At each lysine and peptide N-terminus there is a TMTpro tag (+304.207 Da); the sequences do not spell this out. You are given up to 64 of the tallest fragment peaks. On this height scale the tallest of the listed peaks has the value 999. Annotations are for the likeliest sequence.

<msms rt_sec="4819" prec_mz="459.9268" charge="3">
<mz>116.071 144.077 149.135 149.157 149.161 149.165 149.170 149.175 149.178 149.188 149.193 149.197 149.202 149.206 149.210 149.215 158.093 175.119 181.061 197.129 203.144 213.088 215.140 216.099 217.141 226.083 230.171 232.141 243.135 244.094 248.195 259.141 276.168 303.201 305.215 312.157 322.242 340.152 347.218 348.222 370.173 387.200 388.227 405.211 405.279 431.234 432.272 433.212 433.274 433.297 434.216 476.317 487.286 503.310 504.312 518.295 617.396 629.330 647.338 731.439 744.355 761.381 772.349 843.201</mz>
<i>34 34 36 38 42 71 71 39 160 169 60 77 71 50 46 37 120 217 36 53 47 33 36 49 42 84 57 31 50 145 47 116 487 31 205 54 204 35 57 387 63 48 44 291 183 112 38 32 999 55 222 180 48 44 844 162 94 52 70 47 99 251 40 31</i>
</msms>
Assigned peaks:
mz,ion
175.119,y1
276.168,y2
405.211,y3
518.295,y4
647.338,y5
761.381,y6
433.274,b1
504.312,b2
617.396,b3
731.439,b4
158.093,y1-NH3
259.141,y2-NH3
387.200,y3-H2O
629.330,y5-H2O
744.355,y6-NH3
487.286,b2-NH3
405.279,a1
476.317,a2
215.140,internal EI-CO
216.099,internal NE-CO
226.083,internal NE-H2O
243.135,internal EI
244.094,internal NE
305.215,cleaved tag
Potential peptides:
1. QALNEIETR (0.99)
Error: +0.1 ppm | Intensity explained: 63% | Cleavages seen: 8 of 8 | Species: Mus musculus | Order not fixed by the main ion series: none

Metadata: organism=Mus musculus. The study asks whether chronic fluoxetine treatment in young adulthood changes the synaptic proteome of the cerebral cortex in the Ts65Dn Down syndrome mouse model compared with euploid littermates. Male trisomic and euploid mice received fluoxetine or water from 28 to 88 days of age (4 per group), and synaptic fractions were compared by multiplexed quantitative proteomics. Recorded for this sample: strain: Ts65Dn x B6C3F1 offspring; material: cerebral cortex synaptic fraction; extract: Triton-insoluble synaptic fraction. Proteins were proteolysed with trypsin. Mass spectrometer: Orbitrap Fusion.